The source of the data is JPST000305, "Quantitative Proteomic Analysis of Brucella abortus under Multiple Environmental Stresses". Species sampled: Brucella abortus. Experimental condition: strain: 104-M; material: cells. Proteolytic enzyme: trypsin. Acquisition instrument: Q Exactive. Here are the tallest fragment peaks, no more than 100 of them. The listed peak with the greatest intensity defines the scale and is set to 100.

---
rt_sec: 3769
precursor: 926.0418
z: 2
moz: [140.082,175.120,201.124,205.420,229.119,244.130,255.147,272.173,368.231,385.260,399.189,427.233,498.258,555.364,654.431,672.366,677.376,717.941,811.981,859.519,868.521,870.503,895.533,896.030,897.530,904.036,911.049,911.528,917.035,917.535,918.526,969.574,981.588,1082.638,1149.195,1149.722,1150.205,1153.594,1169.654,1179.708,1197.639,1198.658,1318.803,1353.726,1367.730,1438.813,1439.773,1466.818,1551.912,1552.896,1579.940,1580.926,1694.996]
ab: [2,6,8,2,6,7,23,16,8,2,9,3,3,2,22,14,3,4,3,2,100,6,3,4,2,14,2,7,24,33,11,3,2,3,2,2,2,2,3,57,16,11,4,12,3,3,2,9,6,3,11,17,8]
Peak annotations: 175.120 y1, 201.124 a2, 229.119 b2, 255.147 y2-NH3, 272.173 y2, 368.231 y3-NH3, 385.260 y3, 399.189 b4-H2O, 498.258 b5-H2O, 555.364 y5, 654.431 y6, 672.366 b6, 677.376 b13(2+), 717.941 y13(2+), 811.981 y15(2+), 859.519 y16-H2O(2+), 868.521 y16(2+), 870.503 y8, 917.035 parent-H2O(2+), 917.535 parent-NH3(2+), 969.574 y9, 981.588 b9, 1082.638 y10, 1169.654 a11, 1179.708 y11, 1197.639 b11, 1318.803 y12-NH3, 1353.726 b13, 1466.818 b14
ID: DLSTVRPIVSEVGILPR, 99%
Modified residues: none; Molecular formula: C82H143N23O25; Calculated mass: 1850.0625 Da; Precursor mass error: +3.5 ppm; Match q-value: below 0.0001; From protein: Polyribonucleotide nucleotidyltransferase (pnp, Q57A96); Protein's organism: Brucella abortus; Neutral mass: 1850.069 Da; Stretches of unproven order: S3-T4, V5-R6, S10-E11